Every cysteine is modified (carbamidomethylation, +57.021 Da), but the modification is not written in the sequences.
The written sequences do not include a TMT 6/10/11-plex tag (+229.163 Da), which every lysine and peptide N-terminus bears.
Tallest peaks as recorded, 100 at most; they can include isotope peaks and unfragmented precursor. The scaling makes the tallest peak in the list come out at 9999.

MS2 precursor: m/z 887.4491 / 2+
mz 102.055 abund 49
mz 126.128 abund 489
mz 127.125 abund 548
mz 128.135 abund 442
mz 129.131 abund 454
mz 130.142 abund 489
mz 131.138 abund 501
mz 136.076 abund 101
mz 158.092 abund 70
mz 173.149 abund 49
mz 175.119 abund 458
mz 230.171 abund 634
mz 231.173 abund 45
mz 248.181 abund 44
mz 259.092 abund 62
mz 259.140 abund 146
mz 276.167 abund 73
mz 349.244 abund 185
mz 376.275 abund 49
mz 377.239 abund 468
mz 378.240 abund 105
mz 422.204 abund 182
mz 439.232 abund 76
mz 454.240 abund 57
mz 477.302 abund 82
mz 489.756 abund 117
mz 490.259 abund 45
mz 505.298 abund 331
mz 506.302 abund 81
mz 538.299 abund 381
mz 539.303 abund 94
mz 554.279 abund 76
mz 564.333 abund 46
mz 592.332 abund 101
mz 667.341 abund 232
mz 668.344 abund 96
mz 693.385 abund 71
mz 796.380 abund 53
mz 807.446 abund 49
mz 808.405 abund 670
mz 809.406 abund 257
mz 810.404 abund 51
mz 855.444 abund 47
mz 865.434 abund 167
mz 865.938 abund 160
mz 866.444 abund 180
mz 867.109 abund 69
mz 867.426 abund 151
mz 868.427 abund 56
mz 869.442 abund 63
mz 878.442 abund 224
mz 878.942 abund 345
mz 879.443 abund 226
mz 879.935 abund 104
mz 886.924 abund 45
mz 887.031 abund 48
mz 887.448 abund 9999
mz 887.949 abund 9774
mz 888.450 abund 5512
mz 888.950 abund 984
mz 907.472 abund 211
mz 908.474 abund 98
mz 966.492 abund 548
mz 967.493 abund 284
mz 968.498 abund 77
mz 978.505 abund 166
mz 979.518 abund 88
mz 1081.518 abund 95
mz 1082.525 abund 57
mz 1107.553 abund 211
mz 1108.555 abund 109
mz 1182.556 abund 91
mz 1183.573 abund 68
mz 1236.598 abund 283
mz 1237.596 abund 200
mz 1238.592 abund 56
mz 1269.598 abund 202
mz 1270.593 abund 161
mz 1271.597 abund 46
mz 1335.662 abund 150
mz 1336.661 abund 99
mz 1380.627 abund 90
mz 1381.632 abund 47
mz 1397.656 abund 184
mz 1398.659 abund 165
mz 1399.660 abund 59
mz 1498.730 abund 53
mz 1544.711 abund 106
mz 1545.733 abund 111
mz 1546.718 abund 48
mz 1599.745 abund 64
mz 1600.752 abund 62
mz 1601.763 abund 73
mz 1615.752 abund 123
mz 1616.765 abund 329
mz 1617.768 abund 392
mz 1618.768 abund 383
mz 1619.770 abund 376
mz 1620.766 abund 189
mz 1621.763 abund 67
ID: FQSTDVAEEVYTR (almost certain, 99%)
Modified residues: only the fixed ones | Share of listed intensity explained: 91% | From protein: Guanine deaminase (Gda, Q9WTT6) | Location: 114-126 | Measured neutral mass: 1772.884 Da | Stretches of unproven order: none
Matched peaks:
175.119  y(1)
276.167  y(2)
439.232  y(3)
538.299  y(4)
667.341  y(5)
796.380  y(6)
867.426  y(7)
966.492  y(8)
1081.518  y(9)
1182.556  y(10)
1269.598  y(11)
1397.656  y(12)
377.239  b(1)
505.298  b(2)
592.332  b(3)
693.385  b(4)
808.405  b(5)
907.472  b(6)
978.505  b(7)
1107.553  b(8)
1236.598  b(9)
1335.662  b(10)
1498.730  b(11)
158.092  y(1)-NH3
259.140  y(2)-NH3
422.204  y(3)-NH3
1380.627  y(12)-NH3
349.244  a(1)
477.302  a(2)
564.333  a(3)
878.442  precursor-H2O^2+
878.942  precursor-NH3^2+
887.448  precursor^2+
259.092  int EE
102.055  immonium E
136.076  immonium Y
230.171  tag ion
126.128  reporter ion
127.125  reporter ion
128.135  reporter ion
129.131  reporter ion
130.142  reporter ion
131.138  reporter ion
231.173  tag ion 13C
378.240  b(1) 13C
506.302  b(2) 13C
539.303  y(4) 13C
668.344  y(5) 13C
809.406  b(5) 13C
810.404  b(5) 13C2
868.427  y(7) 13C
879.443  precursor-NH3^2+ 13C
887.949  precursor^2+ 13C
888.450  precursor^2+ 13C2
888.950  precursor^2+ 13C3
908.474  b(6) 13C
967.493  y(8) 13C
968.498  y(8) 13C2
1082.525  y(9) 13C
1108.555  b(8) 13C
1237.596  b(9) 13C
1238.592  b(9) 13C2
1270.593  y(11) 13C
1271.597  y(11) 13C2
1336.661  b(10) 13C
1381.632  y(12)-NH3 13C
1398.659  y(12) 13C
1399.660  y(12) 13C2

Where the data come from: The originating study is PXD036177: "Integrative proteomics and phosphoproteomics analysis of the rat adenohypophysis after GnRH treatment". Taxonomy: Rattus norvegicus. Sample details: material: adenohypophysis; multiplexed conditions: negative control and GnRH (gonadorelin) treated. Proteolytic enzyme: trypsin. Acquisition: HCD on Q Exactive HF.